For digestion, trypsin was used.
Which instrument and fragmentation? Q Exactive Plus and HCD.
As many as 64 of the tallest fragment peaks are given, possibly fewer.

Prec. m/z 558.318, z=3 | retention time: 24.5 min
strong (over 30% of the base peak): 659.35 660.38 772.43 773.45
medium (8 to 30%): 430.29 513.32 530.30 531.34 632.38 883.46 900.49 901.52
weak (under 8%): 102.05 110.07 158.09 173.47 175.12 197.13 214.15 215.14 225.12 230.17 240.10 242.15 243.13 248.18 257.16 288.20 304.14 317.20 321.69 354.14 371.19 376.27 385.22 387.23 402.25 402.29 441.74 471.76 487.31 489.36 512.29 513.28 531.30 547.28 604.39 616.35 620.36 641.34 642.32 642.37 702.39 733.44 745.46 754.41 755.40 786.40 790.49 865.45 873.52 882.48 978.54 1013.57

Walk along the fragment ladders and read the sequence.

For the precursor at m/z 558.318 in charge state 3+, the neutral mass is 1671.932 Da.

y ions read from the C-terminal end; the starting point is water plus a proton (19.018):
y1 175.12: +156.10 = R
y2 288.20: +113.08 = L/I
y3 402.25: +114.05 = N
y4 530.30: +128.05 = Q
y5 659.35: +129.05 = E
y6 772.43: +113.08 = L/I
y7 900.49: +128.06 = Q
y8 1013.57: +113.08 = L/I
From the last y ion to the intact peptide (MH+): 659.37 = an open gap

Here is the b series, read from the N-terminus and starting from a proton (1.007):
b1 317.20: +316.19 = S with the terminal +229.16
b2 430.29: +113.09 = L/I
b3 531.34: +101.05 = T
b4 660.38: +129.04 = E
b5 773.45: +113.07 = L/I
b6 901.52: +128.07 = Q

The assignment is [TMT6plex]-SLTELQIEQNLR, and calculation gives its mass as 1671.936 Da. The ladders do not distinguish L from I.

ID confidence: 99%
Fragment matches: {"175.12": "y1", "288.20": "y2", "402.25": "y3", "530.30": "y4", "659.35": "y5", "772.43": "y6", "900.49": "y7", "1013.57": "y8", "317.20": "b1", "430.29": "b2", "531.34": "b3", "660.38": "b4", "773.45": "b5", "901.52": "b6", "158.09": "y1-NH3", "385.22": "y3-NH3", "513.28": "y4-NH3", "641.34": "y5-H2O", "642.32": "y5-NH3", "754.41": "y6-H2O", "755.40": "y6-NH3", "882.48": "y7-H2O", "883.46": "y7-NH3", "441.74": "y7-H2O²⁺", "513.32": "b3-H2O", "402.29": "a2", "632.38": "a4", "745.46": "a5", "873.52": "a6", "197.13": "internal-LT-H2O", "214.15": "internal-LQ-CO", "215.14": "internal-LT", "225.12": "internal-EL-H2O", "242.15": "internal-LQ", "243.13": "internal-EL", "371.19": "internal-ELQ", "102.05": "immonium E", "230.17": "intact tag"}